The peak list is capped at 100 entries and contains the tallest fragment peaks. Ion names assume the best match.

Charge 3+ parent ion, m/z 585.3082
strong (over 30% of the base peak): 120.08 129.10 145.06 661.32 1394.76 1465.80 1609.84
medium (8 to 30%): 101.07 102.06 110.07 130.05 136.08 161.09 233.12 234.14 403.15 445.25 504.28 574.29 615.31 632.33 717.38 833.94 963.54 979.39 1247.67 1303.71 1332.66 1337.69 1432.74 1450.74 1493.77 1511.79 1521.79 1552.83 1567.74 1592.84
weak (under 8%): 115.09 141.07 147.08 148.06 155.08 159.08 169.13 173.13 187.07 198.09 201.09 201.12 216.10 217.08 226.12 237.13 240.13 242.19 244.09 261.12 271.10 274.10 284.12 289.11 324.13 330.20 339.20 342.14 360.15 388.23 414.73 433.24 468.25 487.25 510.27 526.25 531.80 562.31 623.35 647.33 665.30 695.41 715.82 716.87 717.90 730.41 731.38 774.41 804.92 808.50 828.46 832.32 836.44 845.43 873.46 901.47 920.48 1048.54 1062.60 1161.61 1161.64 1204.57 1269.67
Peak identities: 234.14 y_2+ +KS, 562.31 y_5+ +SQI, 963.54 y_9+, 1062.60 y_10+ +V, 531.80 y_10++, 1394.76 y_13+ +FGQ, 1465.80 y_14+ +A, 1552.83 y_15+ +S, 1609.84 y_16+ +G, 833.94 y_17++ +G, 145.06 b_2+ +SG, 289.11 b_4+ +GS, 360.15 b_5+ +A, 330.20 y_3-NH3+, 730.41 y_7-H2O+, 271.10 b_4-H2O+, 342.14 b_5-H2O+, 261.12 a_4+, 198.09 internal GSA-H2O, 216.10 internal GSA, 101.07 immonium Q, 120.08 immonium F
Plausible peptides:
* SGGSAFGQVKSSVSQIKS (prob. 0.99)
Modifications: none; Molecular formula: C74H124N22O27; Share of listed intensity explained: 30%; Bonds covered: 9 of 17; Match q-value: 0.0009; Measured neutral mass: 1752.903 Da; Stretches of unproven order: F6-Q8, K10-V13, S14-I16, K17-S18

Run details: The sample was taken from Mus musculus. Sample conditions: extract: 80% acetonitrile supernatant, HLB solid phase extraction, reduced and alkylated peptides. Protease treatment was omitted before the peptides were measured. Tandem mass spectra were obtained on Q Exactive.